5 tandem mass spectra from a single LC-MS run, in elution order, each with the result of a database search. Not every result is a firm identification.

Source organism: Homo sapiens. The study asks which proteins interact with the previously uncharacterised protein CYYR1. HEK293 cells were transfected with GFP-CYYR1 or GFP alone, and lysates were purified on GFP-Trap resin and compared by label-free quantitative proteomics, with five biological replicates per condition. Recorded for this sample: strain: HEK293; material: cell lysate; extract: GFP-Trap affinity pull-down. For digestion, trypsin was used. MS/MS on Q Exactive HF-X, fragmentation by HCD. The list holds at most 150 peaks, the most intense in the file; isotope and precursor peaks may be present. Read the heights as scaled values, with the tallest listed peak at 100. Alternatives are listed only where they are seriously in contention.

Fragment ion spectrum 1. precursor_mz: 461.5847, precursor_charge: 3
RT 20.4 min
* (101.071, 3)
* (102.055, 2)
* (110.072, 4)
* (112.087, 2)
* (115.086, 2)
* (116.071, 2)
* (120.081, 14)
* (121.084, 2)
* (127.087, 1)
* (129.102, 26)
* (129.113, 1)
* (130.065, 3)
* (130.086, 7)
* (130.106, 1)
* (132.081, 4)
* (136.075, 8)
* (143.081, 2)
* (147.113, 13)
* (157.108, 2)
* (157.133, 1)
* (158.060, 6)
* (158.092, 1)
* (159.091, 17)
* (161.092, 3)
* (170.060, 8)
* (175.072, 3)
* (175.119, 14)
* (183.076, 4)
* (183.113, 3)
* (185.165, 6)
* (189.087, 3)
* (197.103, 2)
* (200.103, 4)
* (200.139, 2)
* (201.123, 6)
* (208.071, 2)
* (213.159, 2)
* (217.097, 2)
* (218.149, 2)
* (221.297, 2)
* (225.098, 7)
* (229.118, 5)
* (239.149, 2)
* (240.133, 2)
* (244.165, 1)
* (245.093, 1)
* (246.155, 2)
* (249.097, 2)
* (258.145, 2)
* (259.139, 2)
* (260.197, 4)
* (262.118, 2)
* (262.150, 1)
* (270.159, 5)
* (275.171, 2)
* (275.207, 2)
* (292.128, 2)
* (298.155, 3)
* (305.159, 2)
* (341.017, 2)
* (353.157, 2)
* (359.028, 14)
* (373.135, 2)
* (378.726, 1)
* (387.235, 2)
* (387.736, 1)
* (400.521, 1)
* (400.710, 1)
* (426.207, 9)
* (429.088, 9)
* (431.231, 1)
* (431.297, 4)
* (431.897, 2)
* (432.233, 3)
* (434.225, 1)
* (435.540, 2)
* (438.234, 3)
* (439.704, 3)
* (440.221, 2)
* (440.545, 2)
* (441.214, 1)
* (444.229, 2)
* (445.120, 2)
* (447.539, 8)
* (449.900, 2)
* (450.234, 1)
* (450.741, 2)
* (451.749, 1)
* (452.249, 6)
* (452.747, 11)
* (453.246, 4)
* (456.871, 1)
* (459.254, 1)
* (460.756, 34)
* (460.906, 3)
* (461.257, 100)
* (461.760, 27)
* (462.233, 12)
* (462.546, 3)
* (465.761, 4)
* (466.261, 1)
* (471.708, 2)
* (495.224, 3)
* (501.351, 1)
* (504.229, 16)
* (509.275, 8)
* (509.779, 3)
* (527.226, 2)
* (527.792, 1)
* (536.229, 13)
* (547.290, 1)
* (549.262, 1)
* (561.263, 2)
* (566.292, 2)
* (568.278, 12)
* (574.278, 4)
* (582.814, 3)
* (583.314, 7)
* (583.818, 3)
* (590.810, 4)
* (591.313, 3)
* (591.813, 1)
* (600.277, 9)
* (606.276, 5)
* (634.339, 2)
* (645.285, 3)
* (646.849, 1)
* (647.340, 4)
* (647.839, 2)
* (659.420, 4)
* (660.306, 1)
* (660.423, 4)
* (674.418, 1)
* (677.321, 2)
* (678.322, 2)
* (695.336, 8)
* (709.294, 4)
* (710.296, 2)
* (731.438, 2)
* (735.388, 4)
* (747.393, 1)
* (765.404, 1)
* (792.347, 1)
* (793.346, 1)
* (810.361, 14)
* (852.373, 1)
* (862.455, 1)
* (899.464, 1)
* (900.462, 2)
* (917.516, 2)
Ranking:
- AQQHWGSGVGVKK via the M+1 peak (prob. 75%)
Peak labels:
* 101.071 = immonium Q
* 110.072 = immonium H
* 129.102 = y1-18
* 130.086 = y1-17
* 147.113 = y1
* 159.091 = immonium W
* 183.076 = b2-17
* 200.103 = b2
* 275.207 = y2
* 431.297 = y4
* 527.792 = y10^2
* 582.814 = y11-18^2
* 583.314 = y11-17^2
* 583.818 = y11-17^2+i
* 646.849 = y12-18^2
* 647.340 = y12-17^2
* 647.839 = y12-17^2+i
* 674.418 = y7
* 731.438 = y8
* 852.373 = b8
* 917.516 = y9

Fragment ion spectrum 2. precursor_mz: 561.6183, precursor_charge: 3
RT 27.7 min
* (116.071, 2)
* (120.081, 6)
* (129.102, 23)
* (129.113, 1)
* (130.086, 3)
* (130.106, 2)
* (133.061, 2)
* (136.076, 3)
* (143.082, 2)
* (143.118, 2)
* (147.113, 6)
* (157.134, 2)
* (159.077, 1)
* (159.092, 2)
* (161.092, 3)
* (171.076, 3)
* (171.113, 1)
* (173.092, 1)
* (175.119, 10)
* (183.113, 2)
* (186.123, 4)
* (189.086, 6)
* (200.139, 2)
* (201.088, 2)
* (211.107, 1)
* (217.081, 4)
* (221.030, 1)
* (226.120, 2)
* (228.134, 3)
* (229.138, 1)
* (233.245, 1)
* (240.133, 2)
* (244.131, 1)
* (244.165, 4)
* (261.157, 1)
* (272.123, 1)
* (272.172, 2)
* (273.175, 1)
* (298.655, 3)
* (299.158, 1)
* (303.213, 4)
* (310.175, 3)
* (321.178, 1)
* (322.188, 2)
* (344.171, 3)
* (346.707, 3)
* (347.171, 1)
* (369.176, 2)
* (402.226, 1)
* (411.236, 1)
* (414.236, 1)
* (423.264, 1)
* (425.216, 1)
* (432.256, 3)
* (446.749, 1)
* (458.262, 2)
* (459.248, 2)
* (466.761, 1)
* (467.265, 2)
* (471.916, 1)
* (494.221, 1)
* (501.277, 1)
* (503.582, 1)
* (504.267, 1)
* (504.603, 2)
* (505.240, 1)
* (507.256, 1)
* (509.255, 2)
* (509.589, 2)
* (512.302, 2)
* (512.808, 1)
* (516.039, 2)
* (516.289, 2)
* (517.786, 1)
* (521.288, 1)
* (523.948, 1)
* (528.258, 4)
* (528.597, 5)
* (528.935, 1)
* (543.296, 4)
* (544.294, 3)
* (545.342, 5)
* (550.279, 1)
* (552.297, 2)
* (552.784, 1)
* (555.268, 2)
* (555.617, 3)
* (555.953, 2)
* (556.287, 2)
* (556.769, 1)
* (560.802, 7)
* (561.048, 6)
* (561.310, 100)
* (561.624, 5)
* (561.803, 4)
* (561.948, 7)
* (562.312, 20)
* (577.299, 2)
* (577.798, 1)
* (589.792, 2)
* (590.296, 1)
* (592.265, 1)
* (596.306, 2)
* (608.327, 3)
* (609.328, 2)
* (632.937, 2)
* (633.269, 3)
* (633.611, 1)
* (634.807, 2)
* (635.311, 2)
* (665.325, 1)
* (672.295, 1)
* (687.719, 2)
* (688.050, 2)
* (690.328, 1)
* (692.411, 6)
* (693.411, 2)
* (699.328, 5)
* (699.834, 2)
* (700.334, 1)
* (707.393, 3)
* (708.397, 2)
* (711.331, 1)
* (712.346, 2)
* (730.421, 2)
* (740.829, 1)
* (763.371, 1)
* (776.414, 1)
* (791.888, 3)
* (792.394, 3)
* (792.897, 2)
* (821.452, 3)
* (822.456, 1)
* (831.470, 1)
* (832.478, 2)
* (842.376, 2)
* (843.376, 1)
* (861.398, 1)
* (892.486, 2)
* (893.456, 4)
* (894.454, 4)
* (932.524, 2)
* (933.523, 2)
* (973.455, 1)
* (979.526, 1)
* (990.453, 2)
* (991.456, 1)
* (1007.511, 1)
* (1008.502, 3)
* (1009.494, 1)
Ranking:
- VGKEDSSSAEFLEKR via the M+1 peak (prob. 99%)
Peak labels:
* 120.081 = immonium F
* 129.102 = a2
* 129.113 = immonium R
* 130.106 = a2+i
* 175.119 = y1
* 303.213 = y2
* 346.707 = y5^2
* 402.226 = y6-18^2
* 411.236 = y6^2
* 414.236 = b4
* 432.256 = y3
* 446.749 = y7^2
* 509.255 = y13^3
* 509.589 = y13^3+i
* 528.258 = y14^3
* 528.597 = y14^3+i
* 528.935 = y14^3+2i
* 545.342 = y4
* 555.617 = precursor-17^3
* 555.953 = precursor-17^3+i
* 556.287 = precursor-17^3+2i
* 577.299 = y10^2
* 577.798 = y10^2+i
* 634.807 = y11^2
* 635.311 = y11^2+i
* 690.328 = b13^2
* 692.411 = y5
* 693.411 = y5+i
* 699.328 = y12^2
* 699.834 = y12^2+i
* 700.334 = y12^2+2i
* 763.371 = y13^2
* 791.888 = y14^2
* 792.394 = y14^2+i
* 792.897 = y14^2+2i
* 821.452 = y6
* 822.456 = y6+i
* 861.398 = b9
* 892.486 = y7
* 979.526 = y8
* 990.453 = b10
* 991.456 = b10+i

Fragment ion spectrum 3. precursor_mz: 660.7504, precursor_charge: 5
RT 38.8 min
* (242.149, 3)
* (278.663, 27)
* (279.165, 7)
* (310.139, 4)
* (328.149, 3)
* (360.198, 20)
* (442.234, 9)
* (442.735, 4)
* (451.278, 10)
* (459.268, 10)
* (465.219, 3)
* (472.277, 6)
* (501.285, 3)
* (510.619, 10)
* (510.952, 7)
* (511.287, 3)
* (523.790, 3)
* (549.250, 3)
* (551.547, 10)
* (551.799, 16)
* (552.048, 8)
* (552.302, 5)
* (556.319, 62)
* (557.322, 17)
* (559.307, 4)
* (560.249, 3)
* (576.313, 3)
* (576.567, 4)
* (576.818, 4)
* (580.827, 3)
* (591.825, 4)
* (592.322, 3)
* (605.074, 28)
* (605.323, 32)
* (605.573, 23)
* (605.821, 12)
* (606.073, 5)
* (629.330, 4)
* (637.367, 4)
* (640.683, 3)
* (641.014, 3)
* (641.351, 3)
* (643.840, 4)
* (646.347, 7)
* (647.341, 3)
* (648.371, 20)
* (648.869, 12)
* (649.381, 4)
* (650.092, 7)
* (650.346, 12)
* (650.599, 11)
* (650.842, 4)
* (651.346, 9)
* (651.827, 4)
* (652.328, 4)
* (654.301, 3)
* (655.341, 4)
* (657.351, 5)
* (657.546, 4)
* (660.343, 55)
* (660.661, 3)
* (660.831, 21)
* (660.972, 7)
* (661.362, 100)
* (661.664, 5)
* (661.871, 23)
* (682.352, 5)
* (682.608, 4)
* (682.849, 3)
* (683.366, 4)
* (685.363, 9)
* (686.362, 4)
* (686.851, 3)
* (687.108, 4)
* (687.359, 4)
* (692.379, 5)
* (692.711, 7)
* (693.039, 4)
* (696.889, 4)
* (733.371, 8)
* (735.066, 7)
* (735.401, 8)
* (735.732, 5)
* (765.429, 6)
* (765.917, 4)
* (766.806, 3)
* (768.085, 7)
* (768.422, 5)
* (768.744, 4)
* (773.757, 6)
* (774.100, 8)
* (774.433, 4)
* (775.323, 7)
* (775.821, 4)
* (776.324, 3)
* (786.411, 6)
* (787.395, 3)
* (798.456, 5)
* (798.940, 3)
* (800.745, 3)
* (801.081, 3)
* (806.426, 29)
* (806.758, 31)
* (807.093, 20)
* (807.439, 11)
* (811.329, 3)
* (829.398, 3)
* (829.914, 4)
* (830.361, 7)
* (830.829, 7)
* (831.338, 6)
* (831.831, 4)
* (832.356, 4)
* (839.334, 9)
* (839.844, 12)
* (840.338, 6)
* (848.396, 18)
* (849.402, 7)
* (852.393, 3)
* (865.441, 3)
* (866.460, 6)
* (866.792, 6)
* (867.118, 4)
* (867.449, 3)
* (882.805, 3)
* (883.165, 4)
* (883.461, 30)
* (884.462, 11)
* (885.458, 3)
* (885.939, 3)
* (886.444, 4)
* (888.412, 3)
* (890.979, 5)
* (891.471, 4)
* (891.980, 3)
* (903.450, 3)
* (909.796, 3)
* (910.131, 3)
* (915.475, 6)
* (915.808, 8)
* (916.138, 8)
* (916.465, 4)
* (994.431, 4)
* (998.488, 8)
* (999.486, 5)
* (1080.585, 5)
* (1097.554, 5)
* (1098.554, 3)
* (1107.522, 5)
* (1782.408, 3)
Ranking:
- KPRS(+79.97)PPRALVLPHIASHHQVDPTEPVGGAR (prob. 80%)
Peak labels:
* 278.663 = y6^2
* 279.165 = y6^2+i
* 310.139 = internal PTE-18
* 328.149 = internal PTE
* 360.198 = y4
* 442.234 = y9^2
* 442.735 = y9^2+i
* 451.278 = b4-98
* 459.268 = y5
* 510.619 = b13^3
* 510.952 = b13^3+i
* 511.287 = b13^3+2i
* 549.250 = b4
* 556.319 = y6
* 557.322 = y6+i
* 591.825 = b10^2
* 592.322 = b10^2+i
* 648.371 = b11^2
* 648.869 = b11^2+i
* 657.351 = precursor-17^5
* 657.546 = precursor-17^5+i
* 685.363 = y7
* 686.362 = y7+i
* 692.379 = b18^3
* 692.711 = b18^3+i
* 696.889 = b12^2
* 735.066 = b19^3
* 735.401 = b19^3+i
* 735.732 = b19^3+2i
* 765.429 = b13^2
* 768.085 = b20^3
* 768.422 = b20^3+i
* 786.411 = y8
* 806.426 = b21^3
* 806.758 = b21^3+i
* 807.093 = b21^3+2i
* 829.398 = y16^2
* 865.441 = y9-18
* 883.461 = y9
* 884.462 = y9+i
* 885.939 = y17^2
* 886.444 = y17^2+i
* 915.475 = b24^3
* 915.808 = b24^3+i
* 916.138 = b24^3+2i
* 916.465 = b24^3+3i
* 998.488 = y10
* 999.486 = y10+i
* 1097.554 = y11
* 1098.554 = y11+i

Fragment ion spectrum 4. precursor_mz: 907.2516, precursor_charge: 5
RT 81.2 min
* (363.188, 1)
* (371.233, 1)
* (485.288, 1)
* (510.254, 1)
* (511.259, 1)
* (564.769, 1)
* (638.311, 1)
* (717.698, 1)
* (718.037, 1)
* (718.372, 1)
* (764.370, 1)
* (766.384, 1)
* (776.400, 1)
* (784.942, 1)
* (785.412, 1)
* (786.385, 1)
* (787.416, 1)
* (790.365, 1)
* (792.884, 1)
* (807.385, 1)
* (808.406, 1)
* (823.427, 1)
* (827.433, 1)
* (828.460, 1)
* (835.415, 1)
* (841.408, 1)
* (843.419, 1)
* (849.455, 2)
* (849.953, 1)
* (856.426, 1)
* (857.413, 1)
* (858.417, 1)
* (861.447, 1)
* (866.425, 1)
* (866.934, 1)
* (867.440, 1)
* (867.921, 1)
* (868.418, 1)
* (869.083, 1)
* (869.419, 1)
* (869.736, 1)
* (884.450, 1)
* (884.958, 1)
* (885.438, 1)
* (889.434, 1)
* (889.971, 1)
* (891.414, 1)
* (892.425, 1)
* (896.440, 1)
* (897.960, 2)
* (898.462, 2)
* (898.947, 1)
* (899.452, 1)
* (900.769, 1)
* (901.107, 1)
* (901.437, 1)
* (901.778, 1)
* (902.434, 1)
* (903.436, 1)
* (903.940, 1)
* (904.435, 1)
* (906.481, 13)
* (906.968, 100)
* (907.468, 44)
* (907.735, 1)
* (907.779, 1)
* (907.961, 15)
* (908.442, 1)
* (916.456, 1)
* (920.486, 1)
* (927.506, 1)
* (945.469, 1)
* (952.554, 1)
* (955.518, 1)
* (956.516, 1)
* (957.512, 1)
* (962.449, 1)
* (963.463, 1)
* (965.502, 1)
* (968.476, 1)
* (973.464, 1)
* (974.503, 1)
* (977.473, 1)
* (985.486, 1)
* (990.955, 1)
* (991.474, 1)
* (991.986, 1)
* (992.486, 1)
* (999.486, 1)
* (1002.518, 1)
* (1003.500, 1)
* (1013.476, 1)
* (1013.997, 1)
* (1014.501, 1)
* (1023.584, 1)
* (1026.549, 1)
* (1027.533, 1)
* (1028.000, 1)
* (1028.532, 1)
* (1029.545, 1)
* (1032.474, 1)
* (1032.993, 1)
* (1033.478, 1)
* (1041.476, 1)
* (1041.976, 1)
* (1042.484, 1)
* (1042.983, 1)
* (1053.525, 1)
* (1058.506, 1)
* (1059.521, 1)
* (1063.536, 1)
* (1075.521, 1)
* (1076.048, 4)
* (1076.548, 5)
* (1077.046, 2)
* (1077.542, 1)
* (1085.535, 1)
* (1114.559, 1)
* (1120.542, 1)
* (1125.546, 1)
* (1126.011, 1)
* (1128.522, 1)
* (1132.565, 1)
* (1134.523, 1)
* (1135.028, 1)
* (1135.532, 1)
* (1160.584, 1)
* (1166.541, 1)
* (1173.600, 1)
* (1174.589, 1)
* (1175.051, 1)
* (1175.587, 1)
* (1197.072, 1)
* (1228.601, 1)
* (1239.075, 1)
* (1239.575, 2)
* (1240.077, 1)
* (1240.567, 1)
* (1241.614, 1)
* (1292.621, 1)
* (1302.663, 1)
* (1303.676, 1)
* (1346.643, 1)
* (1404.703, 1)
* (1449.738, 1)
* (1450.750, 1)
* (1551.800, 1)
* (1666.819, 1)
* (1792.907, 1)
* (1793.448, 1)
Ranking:
- DKQVLLHWGYYPDSYDTWIPASEIEASVEDAPTPEKPRK via the M+1 peak (prob. 60%)
Peak labels:
* 717.698 = y20^3
* 718.037 = y20^3+i
* 718.372 = y20^3+2i
* 808.406 = b13^2
* 827.433 = y15^2
* 858.417 = y37^5
* 889.434 = y24^3
* 903.436 = precursor-18^5
* 952.554 = y8
* 990.955 = b16^2
* 1023.584 = y9
* 1027.533 = y19^2
* 1032.474 = b17-18^2
* 1041.476 = b17^2
* 1041.976 = b17^2+i
* 1042.484 = b17^2+2i
* 1042.983 = b17^2+3i
* 1076.048 = y20^2
* 1076.548 = y20^2+i
* 1077.046 = y20^2+2i
* 1077.542 = y20^2+3i
* 1126.011 = b18-17^2
* 1134.523 = b18^2
* 1135.028 = b18^2+i
* 1135.532 = b18^2+2i
* 1239.575 = b20^2
* 1240.077 = b20^2+i
* 1449.738 = y26-18^2

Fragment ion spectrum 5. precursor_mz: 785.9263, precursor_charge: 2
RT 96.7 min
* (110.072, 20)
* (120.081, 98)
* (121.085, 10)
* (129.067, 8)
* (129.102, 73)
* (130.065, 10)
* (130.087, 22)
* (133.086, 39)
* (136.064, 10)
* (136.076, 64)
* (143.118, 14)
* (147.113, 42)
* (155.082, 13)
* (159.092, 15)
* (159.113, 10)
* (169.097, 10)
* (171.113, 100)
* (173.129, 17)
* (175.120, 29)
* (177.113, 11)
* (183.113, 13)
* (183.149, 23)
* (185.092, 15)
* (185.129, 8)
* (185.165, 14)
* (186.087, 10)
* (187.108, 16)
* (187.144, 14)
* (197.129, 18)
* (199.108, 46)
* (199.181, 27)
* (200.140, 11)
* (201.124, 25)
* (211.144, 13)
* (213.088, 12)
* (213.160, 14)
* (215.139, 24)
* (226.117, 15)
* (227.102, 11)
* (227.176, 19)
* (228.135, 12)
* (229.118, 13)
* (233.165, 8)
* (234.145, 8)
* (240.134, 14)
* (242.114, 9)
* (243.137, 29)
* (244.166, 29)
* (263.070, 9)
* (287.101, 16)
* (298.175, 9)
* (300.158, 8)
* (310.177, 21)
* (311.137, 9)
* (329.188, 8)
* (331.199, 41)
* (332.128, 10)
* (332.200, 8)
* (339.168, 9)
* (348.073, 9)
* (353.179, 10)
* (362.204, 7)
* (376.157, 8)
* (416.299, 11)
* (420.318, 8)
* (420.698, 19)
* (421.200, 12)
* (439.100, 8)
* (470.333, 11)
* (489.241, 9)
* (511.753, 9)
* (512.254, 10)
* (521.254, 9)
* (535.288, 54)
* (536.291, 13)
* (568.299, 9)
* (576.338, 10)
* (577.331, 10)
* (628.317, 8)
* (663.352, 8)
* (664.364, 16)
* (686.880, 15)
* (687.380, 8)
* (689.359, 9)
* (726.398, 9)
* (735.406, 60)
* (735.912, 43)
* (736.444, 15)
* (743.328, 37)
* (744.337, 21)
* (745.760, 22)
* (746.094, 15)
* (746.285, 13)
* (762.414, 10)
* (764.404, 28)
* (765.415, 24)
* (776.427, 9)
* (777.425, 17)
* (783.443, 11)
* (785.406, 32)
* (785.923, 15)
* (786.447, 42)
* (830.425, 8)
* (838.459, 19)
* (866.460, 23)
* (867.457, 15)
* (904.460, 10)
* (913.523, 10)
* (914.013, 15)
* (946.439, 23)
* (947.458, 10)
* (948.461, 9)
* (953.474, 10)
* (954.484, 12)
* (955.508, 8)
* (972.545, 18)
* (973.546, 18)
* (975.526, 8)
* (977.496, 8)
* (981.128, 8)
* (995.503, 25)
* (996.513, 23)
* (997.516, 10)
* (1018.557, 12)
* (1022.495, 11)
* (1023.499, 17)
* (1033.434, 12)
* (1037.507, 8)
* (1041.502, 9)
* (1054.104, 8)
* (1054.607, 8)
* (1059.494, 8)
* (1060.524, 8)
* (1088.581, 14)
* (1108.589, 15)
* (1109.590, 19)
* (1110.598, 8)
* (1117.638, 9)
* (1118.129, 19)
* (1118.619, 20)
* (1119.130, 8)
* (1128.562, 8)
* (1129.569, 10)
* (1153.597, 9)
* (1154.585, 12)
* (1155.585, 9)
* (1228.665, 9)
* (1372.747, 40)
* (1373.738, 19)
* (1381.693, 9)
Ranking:
- TPPGSLELLQPGFSK (prob. 65%)
Peak labels:
* 120.081 = immonium F
* 121.085 = immonium F+i
* 129.102 = y1-18
* 130.087 = y1-17
* 147.113 = y1
* 171.113 = a2
* 199.108 = b2
* 234.145 = y2
* 242.114 = internal PGS
* 339.168 = internal PPGS
* 353.179 = b4
* 535.288 = y5
* 536.291 = y5+i
* 663.352 = y6
* 686.880 = y13^2
* 687.380 = y13^2+i
* 726.398 = y14-18^2
* 735.406 = y14^2
* 735.912 = y14^2+i
* 776.427 = y7
* 785.923 = precursor^2
* 1018.557 = y9
* 1372.747 = y13